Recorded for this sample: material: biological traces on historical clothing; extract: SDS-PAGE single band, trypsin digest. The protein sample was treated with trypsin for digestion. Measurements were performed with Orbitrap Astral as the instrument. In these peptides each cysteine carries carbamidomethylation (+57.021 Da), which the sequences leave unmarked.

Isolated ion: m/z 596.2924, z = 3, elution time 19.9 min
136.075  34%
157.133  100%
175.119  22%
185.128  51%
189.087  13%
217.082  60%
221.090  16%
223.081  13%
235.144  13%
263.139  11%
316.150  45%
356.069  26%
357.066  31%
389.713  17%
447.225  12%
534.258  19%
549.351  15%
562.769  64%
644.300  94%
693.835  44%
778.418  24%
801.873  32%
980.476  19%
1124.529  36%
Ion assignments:
136.075: imm(Y)
157.133: a2
175.119: y1
185.128: b2
189.087: internal SE-CO
217.082: internal SE
221.090: internal YG
235.144: internal VY-CO
263.139: internal VY
316.150: internal SEV
389.713: y7(2+)
447.225: y8(2+)
534.258: y10(2+)
549.351: y4
562.769: y11(2+)
644.300: y12(2+)
693.835: y13(2+)
778.418: y7
801.873: y15(2+)
980.476: y9
1124.529: y11
First choice: ALSEVYGSSDGGDKFVR
Estimated confidence: 99%
Mods: none | Chemical formula: C77H119N21O28 | Intensity explained: 91% | Bonds covered: 10 of 16 | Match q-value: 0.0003